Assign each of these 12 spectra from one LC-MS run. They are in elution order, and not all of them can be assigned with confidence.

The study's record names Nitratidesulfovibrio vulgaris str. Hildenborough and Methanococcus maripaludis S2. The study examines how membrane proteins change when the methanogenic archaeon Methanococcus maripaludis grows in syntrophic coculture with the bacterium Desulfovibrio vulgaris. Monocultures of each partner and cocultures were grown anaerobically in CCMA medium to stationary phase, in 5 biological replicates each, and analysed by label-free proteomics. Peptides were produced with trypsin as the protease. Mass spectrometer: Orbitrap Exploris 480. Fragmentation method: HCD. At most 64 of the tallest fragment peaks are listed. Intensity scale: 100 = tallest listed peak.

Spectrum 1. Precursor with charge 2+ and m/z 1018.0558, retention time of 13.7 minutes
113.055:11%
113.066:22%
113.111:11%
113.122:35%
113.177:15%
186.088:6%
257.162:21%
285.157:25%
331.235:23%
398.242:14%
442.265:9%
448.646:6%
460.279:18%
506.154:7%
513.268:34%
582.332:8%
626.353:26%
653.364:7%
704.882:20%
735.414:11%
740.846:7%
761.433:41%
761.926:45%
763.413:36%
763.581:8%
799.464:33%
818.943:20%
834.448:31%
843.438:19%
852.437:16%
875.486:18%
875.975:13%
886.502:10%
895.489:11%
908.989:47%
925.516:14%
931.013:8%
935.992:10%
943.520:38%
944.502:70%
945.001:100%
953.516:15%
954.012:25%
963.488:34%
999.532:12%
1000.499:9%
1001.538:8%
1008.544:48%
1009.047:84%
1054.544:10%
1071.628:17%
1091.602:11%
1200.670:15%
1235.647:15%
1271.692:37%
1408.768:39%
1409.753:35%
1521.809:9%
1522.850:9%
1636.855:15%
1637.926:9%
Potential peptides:
1) GGAVLDIHAEKGSPNKELAK with an M+1 precursor: 99%
Modified residues: none | Theoretical neutral mass: 2033.0906 Da | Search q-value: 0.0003
Peaks accounted for: {"331.24": "y(3)+", "460.28": "y(4)+", "799.46": "y(7)+", "886.50": "y(8)+", "943.52": "y(9)+", "1071.63": "y(10)+", "1200.67": "y(11)+", "1271.69": "y(12)+", "1408.77": "y(13)+", "704.88": "y(13)++", "1521.81": "y(14)+", "761.43": "y(14)++", "1636.86": "y(15)+", "818.94": "y(15)++", "875.49": "y(16)++", "186.09": "b(3)+", "285.16": "b(4)+", "398.24": "b(5)+", "513.27": "b(6)+", "626.35": "b(7)+", "763.41": "b(8)+", "834.45": "b(9)+", "963.49": "b(10)+", "1091.60": "b(11)+", "1235.65": "b(13)+", "852.44": "b(17)++", "908.99": "b(18)++", "944.50": "b(19)++", "442.27": "y(4)-H2O+", "925.52": "y(9)-H2O+", "843.44": "b(17)-H2O++", "935.99": "b(19)-NH3++", "257.16": "a(4)+", "735.41": "a(8)+", "1008.54": "p-H2O++", "1009.05": "p-NH3++", "653.36": "int PNKELA", "945.00": "b(19)++ iso1"}

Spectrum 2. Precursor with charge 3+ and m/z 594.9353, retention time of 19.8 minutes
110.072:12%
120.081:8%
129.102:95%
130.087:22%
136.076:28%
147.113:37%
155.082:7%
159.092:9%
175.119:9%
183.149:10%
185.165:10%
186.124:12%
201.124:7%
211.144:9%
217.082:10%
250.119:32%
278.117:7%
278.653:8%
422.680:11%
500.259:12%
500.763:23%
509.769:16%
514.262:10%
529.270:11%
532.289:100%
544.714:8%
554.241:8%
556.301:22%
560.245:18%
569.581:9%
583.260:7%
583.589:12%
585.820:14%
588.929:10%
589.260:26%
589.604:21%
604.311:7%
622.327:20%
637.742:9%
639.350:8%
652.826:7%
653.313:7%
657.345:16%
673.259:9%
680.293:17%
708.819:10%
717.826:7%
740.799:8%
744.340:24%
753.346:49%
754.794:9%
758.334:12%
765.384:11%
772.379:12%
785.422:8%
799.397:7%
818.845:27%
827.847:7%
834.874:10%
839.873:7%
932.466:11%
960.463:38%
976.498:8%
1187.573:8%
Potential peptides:
1) NYAESLKEDADAYKK with a calcium ion in place of two protons (+37.947 Da); the site is not settled: 90%
Peaks accounted for: {"147.11": "y(1)+", "653.31": "y(11)++", "717.83": "y(12)++", "753.35": "y(13)++", "834.87": "y(14)++", "278.12": "b(2)+", "544.71": "b(9)++", "637.74": "b(11)++", "673.26": "b(12)++", "754.79": "b(13)++", "818.85": "b(14)++", "129.10": "y(1)-H2O+", "130.09": "y(1)-NH3+", "708.82": "y(12)-H2O++", "744.34": "y(13)-H2O++", "250.12": "a(2)+", "588.93": "p-H2O+++", "589.26": "p-NH3+++", "136.08": "imm Y"}

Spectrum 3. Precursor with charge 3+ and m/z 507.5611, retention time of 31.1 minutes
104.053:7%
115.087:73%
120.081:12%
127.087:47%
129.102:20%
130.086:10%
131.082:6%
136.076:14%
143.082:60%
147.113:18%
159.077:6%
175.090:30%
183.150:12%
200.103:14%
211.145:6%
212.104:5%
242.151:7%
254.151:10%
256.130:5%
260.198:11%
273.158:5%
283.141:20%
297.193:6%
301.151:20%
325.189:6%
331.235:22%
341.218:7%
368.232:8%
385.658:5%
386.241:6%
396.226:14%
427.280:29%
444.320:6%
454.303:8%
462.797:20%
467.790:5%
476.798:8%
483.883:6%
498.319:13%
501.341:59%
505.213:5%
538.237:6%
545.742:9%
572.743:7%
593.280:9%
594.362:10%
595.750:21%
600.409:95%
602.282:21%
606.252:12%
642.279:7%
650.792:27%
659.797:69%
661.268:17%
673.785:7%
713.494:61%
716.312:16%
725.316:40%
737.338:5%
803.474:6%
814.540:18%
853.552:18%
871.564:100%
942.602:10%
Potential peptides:
1) AMDILSEEGLNYK, carrying a calcium ion in place of two protons (+37.947 Da) at an undetermined site: 40%
Peaks accounted for: {"147.11": "y(1)+", "545.74": "y(9)++", "602.28": "y(10)++", "659.80": "y(11)++", "725.32": "y(12)++", "483.88": "y(12)+++", "129.10": "y(1)-H2O+", "130.09": "y(1)-NH3+", "593.28": "y(10)-H2O++", "650.79": "y(11)-H2O++", "716.31": "y(12)-H2O++", "175.09": "a(2)+", "104.05": "imm M", "136.08": "imm Y"}

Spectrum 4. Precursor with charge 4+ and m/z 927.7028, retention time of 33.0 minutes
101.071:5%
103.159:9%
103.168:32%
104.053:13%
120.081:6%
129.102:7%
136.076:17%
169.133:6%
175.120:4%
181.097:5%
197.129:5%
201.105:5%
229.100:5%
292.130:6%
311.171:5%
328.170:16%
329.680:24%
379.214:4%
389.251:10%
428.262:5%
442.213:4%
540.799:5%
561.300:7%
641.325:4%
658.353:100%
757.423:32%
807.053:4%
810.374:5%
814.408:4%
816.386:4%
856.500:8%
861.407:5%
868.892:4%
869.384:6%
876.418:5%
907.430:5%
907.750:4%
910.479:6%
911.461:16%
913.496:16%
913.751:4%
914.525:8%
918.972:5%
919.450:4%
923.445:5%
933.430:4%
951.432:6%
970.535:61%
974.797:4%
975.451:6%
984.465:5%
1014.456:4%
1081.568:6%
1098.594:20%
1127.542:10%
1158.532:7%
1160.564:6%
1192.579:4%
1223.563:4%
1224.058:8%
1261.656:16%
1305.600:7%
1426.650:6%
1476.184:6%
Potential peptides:
1) MPVNSTFMDRNDAEQKYGFTIYQGGVVPGDTLR with an M+1 precursor: 65%
2) MPVNSTFMDRN(+0.98)DAEQKYGFTIYQGGVVPGDTLR: 20%
Peaks accounted for (first sequence): {"175.12": "y(1)+", "389.25": "y(3)+", "561.30": "y(5)+", "658.35": "y(6)+", "329.68": "y(6)++", "757.42": "y(7)+", "379.21": "y(7)++", "970.54": "y(10)+", "1098.59": "y(11)+", "1261.66": "y(12)+", "1192.58": "y(32)+++", "229.10": "b(2)+", "328.17": "b(3)+", "442.21": "b(4)+", "1014.46": "b(17)++", "1223.56": "b(21)++", "641.33": "y(6)-NH3+", "1081.57": "y(11)-NH3+", "540.80": "y(11)-H2O++", "201.11": "a(2)+", "169.13": "int PV-CO", "197.13": "int PV", "292.13": "int YQ", "311.17": "int PVN", "101.07": "imm Q", "104.05": "imm M", "120.08": "imm F", "136.08": "imm Y", "1224.06": "b(21)++ iso1"}

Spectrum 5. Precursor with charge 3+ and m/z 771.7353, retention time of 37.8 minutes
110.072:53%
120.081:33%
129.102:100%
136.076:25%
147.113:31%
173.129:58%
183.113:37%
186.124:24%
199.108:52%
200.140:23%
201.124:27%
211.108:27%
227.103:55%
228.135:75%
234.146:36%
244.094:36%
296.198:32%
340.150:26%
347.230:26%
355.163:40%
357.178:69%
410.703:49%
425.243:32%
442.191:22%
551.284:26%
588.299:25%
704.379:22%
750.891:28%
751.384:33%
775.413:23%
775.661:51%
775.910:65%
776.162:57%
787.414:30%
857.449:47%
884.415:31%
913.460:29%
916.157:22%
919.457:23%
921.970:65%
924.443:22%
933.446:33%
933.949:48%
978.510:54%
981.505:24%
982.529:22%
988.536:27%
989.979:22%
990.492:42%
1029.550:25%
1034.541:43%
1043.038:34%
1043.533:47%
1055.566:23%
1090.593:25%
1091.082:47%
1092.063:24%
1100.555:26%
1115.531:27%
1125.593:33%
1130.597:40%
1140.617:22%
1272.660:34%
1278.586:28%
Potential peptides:
1) LNELENVEVFHEDANVLLSK with an M+1 precursor: 99%
Modified residues: none | Theoretical neutral mass: 2311.1696 Da | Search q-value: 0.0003
Peaks accounted for: {"147.11": "y(1)+", "234.15": "y(2)+", "347.23": "y(3)+", "988.54": "y(9)+", "1125.59": "y(10)+", "1272.66": "y(11)+", "750.89": "y(13)++", "857.45": "y(15)++", "921.97": "y(16)++", "978.51": "y(17)++", "1043.04": "y(18)++", "228.14": "b(2)+", "357.18": "b(3)+", "129.10": "y(1)-H2O+", "913.46": "y(16)-NH3++", "211.11": "b(2)-NH3+", "340.15": "b(3)-NH3+", "924.44": "b(8)-NH3+", "200.14": "a(2)+", "110.07": "imm H", "120.08": "imm F", "1043.53": "y(18)++ iso1"}

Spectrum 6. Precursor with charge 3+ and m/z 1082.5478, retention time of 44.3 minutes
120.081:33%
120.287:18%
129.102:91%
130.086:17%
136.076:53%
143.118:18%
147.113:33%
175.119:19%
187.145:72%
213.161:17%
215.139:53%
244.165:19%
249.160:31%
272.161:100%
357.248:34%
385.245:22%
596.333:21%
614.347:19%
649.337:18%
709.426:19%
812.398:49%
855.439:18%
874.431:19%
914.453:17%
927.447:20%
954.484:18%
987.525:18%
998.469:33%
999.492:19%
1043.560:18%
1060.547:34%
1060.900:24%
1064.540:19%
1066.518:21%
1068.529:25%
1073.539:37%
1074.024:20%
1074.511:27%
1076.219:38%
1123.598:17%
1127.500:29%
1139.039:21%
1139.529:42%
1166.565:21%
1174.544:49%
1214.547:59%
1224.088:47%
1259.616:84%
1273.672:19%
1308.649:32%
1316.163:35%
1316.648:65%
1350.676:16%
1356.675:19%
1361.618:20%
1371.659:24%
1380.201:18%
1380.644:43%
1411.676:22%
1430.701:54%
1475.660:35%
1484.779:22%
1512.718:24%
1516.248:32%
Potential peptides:
1) TLGITQLAVAINKMDTVNFSEADYNEMKK with an M+1 precursor: 90%
Modified residues: none | Theoretical neutral mass: 3243.6156 Da
Peaks accounted for: {"147.11": "y(1)+", "649.34": "y(5)+", "812.40": "y(6)+", "998.47": "y(8)+", "1127.50": "y(9)+", "1214.55": "y(10)+", "1361.62": "y(11)+", "1475.66": "y(12)+", "1139.04": "y(19)++", "1174.54": "y(20)++", "1224.09": "y(21)++", "1259.62": "y(22)++", "1316.16": "y(23)++", "1430.70": "y(25)++", "215.14": "b(2)+", "272.16": "b(3)+", "385.25": "b(4)+", "614.35": "b(6)+", "129.10": "y(1)-H2O+", "130.09": "y(1)-NH3+", "1371.66": "y(24)-NH3++", "596.33": "b(6)-H2O+", "709.43": "b(7)-H2O+", "1411.68": "b(26)-NH3++", "187.15": "a(2)+", "244.17": "a(3)+", "357.25": "a(4)+", "1076.22": "p-H2O+++", "120.08": "imm F", "136.08": "imm Y"}

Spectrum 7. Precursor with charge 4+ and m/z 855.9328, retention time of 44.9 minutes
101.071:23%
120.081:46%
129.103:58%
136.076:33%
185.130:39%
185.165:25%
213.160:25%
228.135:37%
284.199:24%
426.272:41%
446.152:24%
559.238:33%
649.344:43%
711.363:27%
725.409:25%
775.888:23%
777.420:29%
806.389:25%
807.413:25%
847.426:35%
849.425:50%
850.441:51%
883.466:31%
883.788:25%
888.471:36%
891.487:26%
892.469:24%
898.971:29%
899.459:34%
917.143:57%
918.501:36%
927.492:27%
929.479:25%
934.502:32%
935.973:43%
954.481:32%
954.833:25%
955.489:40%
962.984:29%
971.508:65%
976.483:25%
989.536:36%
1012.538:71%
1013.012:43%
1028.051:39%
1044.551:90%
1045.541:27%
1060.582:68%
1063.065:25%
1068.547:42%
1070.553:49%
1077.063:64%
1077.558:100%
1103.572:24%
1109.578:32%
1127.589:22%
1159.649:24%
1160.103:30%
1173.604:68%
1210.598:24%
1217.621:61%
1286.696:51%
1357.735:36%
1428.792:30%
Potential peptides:
1) SDENLLTTLDTYLASGIHIGTQQK(+14.02)TEDMRR: 15%
2) SDENLLTTLDTYLASGIHIGTQQKTE(+14.02)DMRR: 5%
3) SDENLLTTLDTYLASGIHIGTQQKTED(+14.02)MRR: 5%
4) SDENLLTTLDTYLASGIHIGTQQKTEDMR(+14.02)R: 5%
Peaks accounted for (first sequence): {"1077.56": "y(8)+", "807.41": "y(13)++", "892.47": "y(15)++", "935.97": "y(16)++", "971.51": "y(17)++", "1028.05": "y(18)++", "1109.58": "y(19)++", "1160.10": "y(20)++", "1217.62": "y(21)++", "883.47": "y(23)+++", "917.14": "y(24)+++", "954.83": "y(25)+++", "446.15": "b(4)+", "559.24": "b(5)+", "962.98": "y(17)-NH3++", "101.07": "imm Q", "136.08": "imm Y"}

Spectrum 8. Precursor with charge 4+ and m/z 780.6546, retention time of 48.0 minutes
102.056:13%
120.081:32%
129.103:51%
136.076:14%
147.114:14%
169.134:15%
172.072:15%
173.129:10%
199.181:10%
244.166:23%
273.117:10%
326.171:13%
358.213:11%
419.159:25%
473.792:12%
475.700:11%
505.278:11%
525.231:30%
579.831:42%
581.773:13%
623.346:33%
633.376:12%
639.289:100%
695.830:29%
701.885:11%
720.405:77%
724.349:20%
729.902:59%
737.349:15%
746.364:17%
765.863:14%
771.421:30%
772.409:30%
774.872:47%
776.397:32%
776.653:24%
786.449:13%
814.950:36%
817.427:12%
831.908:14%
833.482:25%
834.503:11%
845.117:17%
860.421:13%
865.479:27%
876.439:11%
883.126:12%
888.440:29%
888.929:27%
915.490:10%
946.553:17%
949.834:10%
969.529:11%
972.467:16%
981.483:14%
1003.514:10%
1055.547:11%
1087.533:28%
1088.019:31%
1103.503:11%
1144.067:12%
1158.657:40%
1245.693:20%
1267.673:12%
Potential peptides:
1) NGTSINPDLVIDLTGIGGVSPDLISKFNPK with a calcium ion in place of two protons (+37.947 Da); the site is not settled: 90%
Peaks accounted for: {"147.11": "y(1)+", "244.17": "y(2)+", "358.21": "y(3)+", "505.28": "y(4)+", "633.38": "y(5)+", "720.41": "y(6)+", "833.48": "y(7)+", "473.79": "y(8)++", "1158.66": "y(10)+", "579.83": "y(10)++", "1245.69": "y(11)+", "623.35": "y(11)++", "729.90": "y(14)++", "786.45": "y(15)++", "814.95": "y(16)++", "865.48": "y(17)++", "845.12": "y(24)+++", "883.13": "y(25)+++", "949.83": "y(27)+++", "172.07": "b(2)+", "273.12": "b(3)+", "129.10": "y(1)-H2O+", "776.40": "p-NH3++++", "326.17": "int PDL", "120.08": "imm F", "776.65": "p-NH3++++ iso1"}

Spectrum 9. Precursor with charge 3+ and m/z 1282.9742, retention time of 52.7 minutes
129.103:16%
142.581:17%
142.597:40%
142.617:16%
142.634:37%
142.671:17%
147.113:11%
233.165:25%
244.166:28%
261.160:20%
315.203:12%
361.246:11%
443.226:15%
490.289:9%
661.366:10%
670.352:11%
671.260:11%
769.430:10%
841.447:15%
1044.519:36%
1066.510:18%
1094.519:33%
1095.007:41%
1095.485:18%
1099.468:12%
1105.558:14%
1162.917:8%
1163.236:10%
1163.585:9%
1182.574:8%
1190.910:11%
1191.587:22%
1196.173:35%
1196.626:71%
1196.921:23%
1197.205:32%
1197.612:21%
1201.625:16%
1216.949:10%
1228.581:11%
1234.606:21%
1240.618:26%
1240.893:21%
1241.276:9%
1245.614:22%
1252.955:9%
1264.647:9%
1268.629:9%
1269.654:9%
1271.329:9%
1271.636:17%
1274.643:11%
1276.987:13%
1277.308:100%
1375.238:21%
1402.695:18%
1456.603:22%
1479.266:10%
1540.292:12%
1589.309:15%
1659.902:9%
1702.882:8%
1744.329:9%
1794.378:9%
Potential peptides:
1) IFTGDDELADELDSRFLIDINKLFPEEQAETLK and a sodium ion in place of a proton (+21.982 Da), position not fixed by the fragments: 20%
2) IFTGDDELADELDSRFLIDINKLFPEEQAETIK + a sodium ion in place of a proton (+21.982 Da) (site open): 20%
Peaks accounted for (first sequence): {"147.11": "y(1)+", "361.25": "y(3)+", "490.29": "y(4)+", "1044.52": "y(9)+", "1191.59": "y(10)+", "1659.90": "y(14)+", "1196.17": "y(20)++", "261.16": "b(2)+", "671.26": "b(6)+", "1099.47": "b(10)+", "1456.60": "b(13)+", "1094.52": "b(19)++", "1794.38": "b(31)++", "129.10": "y(1)-H2O+", "233.17": "a(2)+", "1276.99": "p-H2O+++", "1277.31": "p-NH3+++"}

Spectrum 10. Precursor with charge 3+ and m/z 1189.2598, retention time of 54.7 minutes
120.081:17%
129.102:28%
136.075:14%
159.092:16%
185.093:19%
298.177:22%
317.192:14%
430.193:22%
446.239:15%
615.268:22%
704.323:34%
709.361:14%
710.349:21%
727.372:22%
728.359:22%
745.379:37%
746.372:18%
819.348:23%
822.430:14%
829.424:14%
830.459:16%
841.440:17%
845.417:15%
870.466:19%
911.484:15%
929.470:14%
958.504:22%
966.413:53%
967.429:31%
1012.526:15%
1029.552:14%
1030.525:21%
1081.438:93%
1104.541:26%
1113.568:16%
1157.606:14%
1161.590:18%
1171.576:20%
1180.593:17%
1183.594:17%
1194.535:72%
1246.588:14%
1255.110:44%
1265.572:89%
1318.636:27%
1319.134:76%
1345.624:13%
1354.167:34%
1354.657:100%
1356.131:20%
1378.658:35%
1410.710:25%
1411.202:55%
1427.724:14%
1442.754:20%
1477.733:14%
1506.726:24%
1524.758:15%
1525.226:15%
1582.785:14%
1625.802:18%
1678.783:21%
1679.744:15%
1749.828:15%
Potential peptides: no peptide assigned

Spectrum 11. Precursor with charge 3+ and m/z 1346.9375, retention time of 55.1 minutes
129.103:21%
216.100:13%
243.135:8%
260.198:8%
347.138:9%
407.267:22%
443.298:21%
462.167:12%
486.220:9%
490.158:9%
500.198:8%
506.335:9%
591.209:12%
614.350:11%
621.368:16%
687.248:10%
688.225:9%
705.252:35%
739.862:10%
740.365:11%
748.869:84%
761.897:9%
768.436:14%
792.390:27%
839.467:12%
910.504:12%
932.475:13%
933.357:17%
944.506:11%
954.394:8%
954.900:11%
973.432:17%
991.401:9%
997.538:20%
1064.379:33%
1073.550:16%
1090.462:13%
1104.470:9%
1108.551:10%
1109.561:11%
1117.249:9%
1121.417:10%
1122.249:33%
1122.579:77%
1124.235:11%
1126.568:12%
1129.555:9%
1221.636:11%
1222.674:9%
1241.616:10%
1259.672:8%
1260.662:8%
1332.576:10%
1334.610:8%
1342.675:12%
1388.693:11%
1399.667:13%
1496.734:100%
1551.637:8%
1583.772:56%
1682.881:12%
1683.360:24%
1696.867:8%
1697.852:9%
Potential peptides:
1) SQMDENPMMGGMLEDQLEM(+15.99)ASLSPGTDESAAFDVFLK with an M+1 precursor: 70%
2) SQMDENPMMGGM(+15.99)LEDQLEMASLSPGTDESAAFDVFLK with an M+1 precursor: 20%
Peaks accounted for (first sequence): {"260.20": "y(2)+", "407.27": "y(3)+", "506.34": "y(4)+", "621.37": "y(5)+", "768.44": "y(6)+", "839.47": "y(7)+", "910.50": "y(8)+", "997.54": "y(9)+", "1126.57": "y(10)+", "1241.62": "y(11)+", "1342.68": "y(12)+", "1399.67": "y(13)+", "1496.73": "y(14)+", "748.87": "y(14)++", "1583.77": "y(15)+", "792.39": "y(15)++", "1696.87": "y(16)+", "216.10": "b(2)+", "347.14": "b(3)+", "462.17": "b(4)+", "591.21": "b(5)+", "705.25": "b(6)+", "933.36": "b(8)+", "1064.38": "b(9)+", "1121.42": "b(10)+", "129.10": "y(1)-H2O+", "1108.55": "y(10)-H2O+", "1109.56": "y(10)-NH3+", "739.86": "y(14)-H2O++", "740.37": "y(14)-NH3++", "687.25": "b(6)-H2O+", "688.23": "b(6)-NH3+", "243.14": "int LE", "486.22": "int LEDQ", "500.20": "int PGTDE"}

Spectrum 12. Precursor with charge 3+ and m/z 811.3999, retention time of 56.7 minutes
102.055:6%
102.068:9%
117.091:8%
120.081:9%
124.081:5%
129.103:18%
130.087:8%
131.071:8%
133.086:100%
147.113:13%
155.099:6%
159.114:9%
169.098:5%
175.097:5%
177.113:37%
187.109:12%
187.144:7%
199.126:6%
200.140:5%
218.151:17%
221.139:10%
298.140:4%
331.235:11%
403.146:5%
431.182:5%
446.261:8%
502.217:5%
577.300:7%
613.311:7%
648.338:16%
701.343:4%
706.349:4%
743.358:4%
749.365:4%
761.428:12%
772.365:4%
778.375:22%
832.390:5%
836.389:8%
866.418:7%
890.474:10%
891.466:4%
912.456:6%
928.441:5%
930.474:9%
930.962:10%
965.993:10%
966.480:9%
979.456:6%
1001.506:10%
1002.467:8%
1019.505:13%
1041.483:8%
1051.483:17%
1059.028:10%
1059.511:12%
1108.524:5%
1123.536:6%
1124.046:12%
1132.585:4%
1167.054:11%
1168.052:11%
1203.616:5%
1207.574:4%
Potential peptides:
1) VSEDAAKMFVEALEEIAMDIAK + a sodium ion in place of a proton (+21.982 Da) (site open): 90%
Peaks accounted for: {"147.11": "y(1)+", "218.15": "y(2)+", "331.24": "y(3)+", "446.26": "y(4)+", "577.30": "y(5)+", "648.34": "y(6)+", "761.43": "y(7)+", "890.47": "y(8)+", "1041.48": "y(9)+", "613.31": "y(11)++", "866.42": "y(15)++", "930.47": "y(16)++", "965.99": "y(17)++", "1001.51": "y(18)++", "1059.03": "y(19)++", "706.35": "y(19)+++", "1123.54": "y(20)++", "749.37": "y(20)+++", "1167.05": "y(21)++", "778.38": "y(21)+++", "187.11": "b(2)+", "431.18": "b(4)+", "502.22": "b(5)+", "701.34": "b(7)+", "832.39": "b(8)+", "979.46": "b(9)+", "1207.57": "b(11)+", "836.39": "b(15)++", "928.44": "b(17)++", "1051.48": "b(19)++", "129.10": "y(1)-H2O+", "130.09": "y(1)-NH3+", "200.14": "y(2)-H2O+", "169.10": "b(2)-H2O+", "298.14": "b(3)-H2O+", "159.11": "a(2)+", "403.15": "int SEDA", "102.06": "imm E", "120.08": "imm F", "1124.05": "y(20)++ iso1"}